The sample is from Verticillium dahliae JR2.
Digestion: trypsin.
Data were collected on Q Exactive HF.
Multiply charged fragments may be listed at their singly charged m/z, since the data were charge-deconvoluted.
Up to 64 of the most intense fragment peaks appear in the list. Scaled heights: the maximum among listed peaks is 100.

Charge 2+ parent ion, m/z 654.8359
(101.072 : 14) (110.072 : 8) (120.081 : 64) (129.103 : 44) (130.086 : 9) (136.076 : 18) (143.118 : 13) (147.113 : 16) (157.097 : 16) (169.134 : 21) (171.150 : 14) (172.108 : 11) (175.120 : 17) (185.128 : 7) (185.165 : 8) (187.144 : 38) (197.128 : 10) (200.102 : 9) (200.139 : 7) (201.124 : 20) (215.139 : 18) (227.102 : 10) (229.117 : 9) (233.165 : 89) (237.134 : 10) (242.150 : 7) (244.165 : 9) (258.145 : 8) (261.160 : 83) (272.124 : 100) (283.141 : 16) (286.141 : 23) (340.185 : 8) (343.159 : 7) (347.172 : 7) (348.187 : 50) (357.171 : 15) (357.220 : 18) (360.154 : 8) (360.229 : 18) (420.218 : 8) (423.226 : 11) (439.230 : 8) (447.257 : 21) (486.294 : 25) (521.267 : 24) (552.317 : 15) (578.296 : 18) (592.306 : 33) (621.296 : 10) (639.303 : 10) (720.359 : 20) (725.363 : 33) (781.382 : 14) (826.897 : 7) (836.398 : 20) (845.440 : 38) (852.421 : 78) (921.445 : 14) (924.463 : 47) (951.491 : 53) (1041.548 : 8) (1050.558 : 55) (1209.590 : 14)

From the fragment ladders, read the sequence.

The precursor ion at m/z 654.8359 carries charge 2+, so its neutral mass is 1307.657 Da.

y-ion ladder, read starting at the C-terminus, from H2O plus a proton (19.018):
y1 147.113: +128.095 = K
y2 261.160: +114.047 = N
y3 348.187: +87.027 = S
y4 447.257: +99.070 = V
y5 578.296: +131.039 = M
y6 725.363: +147.067 = F
y8 924.463: +199.100 = possibly A + Q
y 1209.590: +285.127 = possibly E + R
MH+ minus the last y ion: 99.07 = V

Reading the b ions from the N-terminus, with a proton (1.007) as the start:
b 157.097: +156.090 = possibly R, or G + V
b 272.124: +115.027 = D

b 157.097 plus y 1209.590 differs from the neutral mass plus two protons by 57.02 = G
b 272.124 plus y 924.463 differs from the neutral mass plus two protons by 113.08 = L/I

That gives VGDL<199.100>FMVSNK; these steps do not settle the rest. Read L as L or I.

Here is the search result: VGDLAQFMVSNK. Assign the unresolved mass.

The gap of 199.100 is AQ, calculated 199.096.
Peptide mass: 1307.654 Da (calculated).

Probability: 99%
Annotated peaks: {"imm. Q": 101.072, "imm. F": 120.081, "a2+": 129.103, "y1-NH3+": 130.086, "y1+": 147.113, "b2+": 157.097, "y2+": 261.160, "b3+": 272.124, "int GDL": 286.141, "int AQF": 347.172, "y3+": 348.187, "y4+": 447.257, "y5+": 578.296, "y6+": 725.363, "y7-NH3+": 836.398, "y8+": 924.463, "y11+": 1209.590}